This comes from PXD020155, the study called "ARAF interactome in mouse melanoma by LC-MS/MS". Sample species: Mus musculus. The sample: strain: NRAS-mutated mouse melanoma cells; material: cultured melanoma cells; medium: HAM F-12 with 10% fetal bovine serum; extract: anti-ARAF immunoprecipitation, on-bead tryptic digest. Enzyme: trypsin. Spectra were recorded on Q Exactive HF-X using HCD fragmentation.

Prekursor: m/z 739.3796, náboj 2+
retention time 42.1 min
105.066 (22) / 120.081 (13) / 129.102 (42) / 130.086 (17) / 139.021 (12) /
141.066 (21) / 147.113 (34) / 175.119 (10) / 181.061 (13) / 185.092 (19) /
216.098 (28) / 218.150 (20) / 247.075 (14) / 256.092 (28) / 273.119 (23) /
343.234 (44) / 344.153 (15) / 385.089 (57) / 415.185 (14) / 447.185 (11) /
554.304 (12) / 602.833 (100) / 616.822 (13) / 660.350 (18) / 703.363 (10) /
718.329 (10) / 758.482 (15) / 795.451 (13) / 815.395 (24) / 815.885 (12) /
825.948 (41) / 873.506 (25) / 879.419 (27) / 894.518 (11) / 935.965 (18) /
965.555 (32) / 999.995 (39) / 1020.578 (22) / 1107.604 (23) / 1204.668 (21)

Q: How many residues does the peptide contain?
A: The peptide has 14 residues.

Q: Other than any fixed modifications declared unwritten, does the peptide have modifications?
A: The answer is no.

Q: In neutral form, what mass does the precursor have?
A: By the relation M = (m/z − 1.00728) × 2, M is 1476.745 Da.

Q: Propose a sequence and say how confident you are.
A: GTDPSFDSSLKPVK, probability 99%

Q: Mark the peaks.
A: 602.833: y11²⁺ | 343.234: y3 | 129.102: y1-H2O | 147.113: y1 | 256.092: b3-H2O | 873.506: y8 | 1107.604: y10 | 1020.578: y9 | 1204.668: y11 | 141.066: b2-H2O | 185.092: int PS | 660.350: y12²⁺ | 130.086: y1-NH3 | 758.482: y7 | 120.081: immonium F | 554.304: y10²⁺ | 447.185: int DPSF
Probable co-eluting peptide: VDEAVAVLQAHQAK (2+), giving 218.150: y2 | 415.185: b4 | 795.451: y7 | 894.518: y8 | 965.555: y9